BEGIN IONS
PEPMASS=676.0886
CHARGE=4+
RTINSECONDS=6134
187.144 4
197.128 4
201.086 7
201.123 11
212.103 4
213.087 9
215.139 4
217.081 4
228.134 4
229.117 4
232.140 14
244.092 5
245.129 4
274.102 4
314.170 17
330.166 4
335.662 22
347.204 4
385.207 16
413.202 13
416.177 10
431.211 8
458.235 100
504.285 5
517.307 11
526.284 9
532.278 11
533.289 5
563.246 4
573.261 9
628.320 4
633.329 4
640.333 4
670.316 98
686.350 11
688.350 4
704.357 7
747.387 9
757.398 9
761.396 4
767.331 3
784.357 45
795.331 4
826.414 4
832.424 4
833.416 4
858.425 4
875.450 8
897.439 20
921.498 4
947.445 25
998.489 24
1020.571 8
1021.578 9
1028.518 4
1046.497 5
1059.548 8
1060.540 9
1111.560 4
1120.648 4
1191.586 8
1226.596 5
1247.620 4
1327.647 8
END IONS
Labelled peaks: 232.140 y2; 458.235 y4; 573.261 y5; 670.316 y6; 335.662 y6(2+); 784.357 y7; 897.439 y8; 998.489 y9; 1111.560 y10; 1226.596 y11; 1327.647 y12; 314.170 b3; 385.207 b4; 532.278 b5; 633.329 b6; 704.357 b7; 832.424 b9; 947.445 b10; 767.331 y7-NH3; 686.350 b7-H2O; 187.144 internal IT-CO; 197.128 internal IT-H2O; 201.086 internal EA; 201.123 internal VT; 212.103 internal NP; 213.087 internal PD; 215.139 internal IT; 217.081 internal TD; 228.134 internal LN; 229.117 internal DI; 244.092 internal GAD; 330.166 internal TDI; 431.211 internal TDIT
Putative peptide: ALEAFTAGADVASAVTDITLNPDPEGR (prob. 0.99)
Mods: none
Precursor error: +0.4 ppm
Bonds covered: 17 of 26
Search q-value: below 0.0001
Protein: Thiamine-phosphate diphosphorylase (Pden_0038, A1AY11)
Protein positions: 163-189
Neutral mass: 2700.325 Da
Order not shown by the fragments: A1-E3, G8-A9, V11-V15, P24-E25, G26-R27

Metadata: The sample was taken from Paracoccus denitrificans SD1. Conditions of this sample: material: cells. Enzymatic digestion was performed using trypsin. The peptide ions were fragmented by HCD; the mass spectrometer was Orbitrap Exploris 480.